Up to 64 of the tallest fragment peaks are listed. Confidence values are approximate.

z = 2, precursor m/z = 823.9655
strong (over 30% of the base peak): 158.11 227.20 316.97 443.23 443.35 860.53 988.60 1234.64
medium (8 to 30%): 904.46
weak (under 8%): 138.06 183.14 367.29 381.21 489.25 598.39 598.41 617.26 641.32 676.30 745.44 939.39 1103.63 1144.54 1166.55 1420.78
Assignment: LLSVMDKDFPALGLK
Confidence: 90%
Theoretical neutral mass: 1645.9113 Da | Precursor mass error: +3.1 ppm | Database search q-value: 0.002 | Measured neutral mass: 1645.916 Da | Residues the ladder does not order: S3-V4, K7-D8, P10-K15
Fragment assignments:
ion	m/z
b8-NH3++	443.23
y6	598.39
b6-H2O	641.32
y7	745.44
y9	988.60
y10	1103.63
y11	1234.64
y13	1420.78

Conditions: The sample was taken from Vitis vinifera. Conditions of this sample: material: leaf apoplastic fluid; extract: apoplastic proteins, methanol/ammonium acetate precipitated, in-gel trypsin digest. Digested with trypsin. The instrument in this experiment was TripleTOF 6600.